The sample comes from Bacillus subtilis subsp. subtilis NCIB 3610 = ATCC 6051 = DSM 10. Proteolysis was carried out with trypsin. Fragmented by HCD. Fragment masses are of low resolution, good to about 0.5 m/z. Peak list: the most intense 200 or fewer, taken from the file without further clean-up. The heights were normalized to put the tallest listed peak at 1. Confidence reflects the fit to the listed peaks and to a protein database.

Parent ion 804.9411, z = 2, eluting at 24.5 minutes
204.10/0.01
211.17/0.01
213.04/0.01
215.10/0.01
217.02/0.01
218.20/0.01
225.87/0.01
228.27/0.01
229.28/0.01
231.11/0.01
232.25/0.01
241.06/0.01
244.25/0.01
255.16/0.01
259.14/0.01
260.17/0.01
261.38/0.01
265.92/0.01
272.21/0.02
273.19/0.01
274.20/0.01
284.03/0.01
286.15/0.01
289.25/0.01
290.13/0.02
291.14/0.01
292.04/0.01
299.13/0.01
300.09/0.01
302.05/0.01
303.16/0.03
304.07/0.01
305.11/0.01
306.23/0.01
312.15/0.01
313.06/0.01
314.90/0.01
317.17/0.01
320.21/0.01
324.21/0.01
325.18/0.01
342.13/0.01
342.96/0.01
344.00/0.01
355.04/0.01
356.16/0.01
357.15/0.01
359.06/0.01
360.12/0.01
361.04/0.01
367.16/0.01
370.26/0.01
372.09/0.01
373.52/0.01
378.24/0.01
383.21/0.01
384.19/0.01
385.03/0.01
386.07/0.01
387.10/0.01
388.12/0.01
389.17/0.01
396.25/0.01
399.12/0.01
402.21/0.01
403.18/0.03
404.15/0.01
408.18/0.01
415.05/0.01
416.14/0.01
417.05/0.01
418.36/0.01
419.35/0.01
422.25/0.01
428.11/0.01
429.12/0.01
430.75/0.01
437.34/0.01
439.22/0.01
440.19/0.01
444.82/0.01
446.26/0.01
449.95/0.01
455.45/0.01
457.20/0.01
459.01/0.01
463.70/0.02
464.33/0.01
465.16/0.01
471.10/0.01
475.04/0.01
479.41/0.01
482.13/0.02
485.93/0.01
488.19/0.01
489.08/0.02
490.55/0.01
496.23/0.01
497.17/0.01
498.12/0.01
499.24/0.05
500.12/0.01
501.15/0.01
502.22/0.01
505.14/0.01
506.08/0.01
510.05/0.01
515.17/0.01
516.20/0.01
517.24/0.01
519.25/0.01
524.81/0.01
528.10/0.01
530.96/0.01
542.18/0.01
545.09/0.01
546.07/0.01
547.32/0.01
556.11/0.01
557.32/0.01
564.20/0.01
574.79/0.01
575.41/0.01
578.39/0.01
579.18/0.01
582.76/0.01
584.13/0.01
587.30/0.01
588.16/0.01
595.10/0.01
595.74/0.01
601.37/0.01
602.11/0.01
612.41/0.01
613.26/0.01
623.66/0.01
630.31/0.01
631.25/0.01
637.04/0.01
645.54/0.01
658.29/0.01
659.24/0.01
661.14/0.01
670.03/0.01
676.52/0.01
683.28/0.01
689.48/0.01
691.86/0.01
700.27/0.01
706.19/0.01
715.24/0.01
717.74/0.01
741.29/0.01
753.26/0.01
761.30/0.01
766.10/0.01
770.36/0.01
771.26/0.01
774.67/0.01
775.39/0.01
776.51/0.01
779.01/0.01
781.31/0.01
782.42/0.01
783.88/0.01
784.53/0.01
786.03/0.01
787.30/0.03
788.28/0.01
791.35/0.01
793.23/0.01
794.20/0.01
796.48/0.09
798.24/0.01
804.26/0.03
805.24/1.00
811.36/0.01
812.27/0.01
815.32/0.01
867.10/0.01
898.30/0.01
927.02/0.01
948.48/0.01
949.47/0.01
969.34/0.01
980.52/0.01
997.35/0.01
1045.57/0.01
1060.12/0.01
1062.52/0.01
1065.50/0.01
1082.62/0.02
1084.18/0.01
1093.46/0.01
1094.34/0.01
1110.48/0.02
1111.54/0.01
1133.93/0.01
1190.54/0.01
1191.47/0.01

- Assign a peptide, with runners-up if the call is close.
  YRVGANHQALPINR (99%)

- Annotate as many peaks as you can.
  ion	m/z
y2	289.25
y4	499.24
y5	612.41
y6	683.28
y7	811.36
y8	948.48
y9	1062.52
b2	320.21
b5	547.32
b7	798.24
b10	1110.48
b2-NH3	303.16
b10-NH3	1093.46
y4 isotope	500.12
y5 isotope	613.26
y7 isotope	812.27
y8 isotope	949.47
b10-NH3 isotope	1094.34
b10 isotope	1111.54

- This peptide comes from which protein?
  Vegetative catalase (katA, P26901), residues 343 to 356.

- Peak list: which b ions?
  b2, b5, b7 and b10.

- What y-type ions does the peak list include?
  y2, y4, y5, y6, y7, y8 and y9.

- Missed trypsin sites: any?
  Yes: after R2 (1 in all).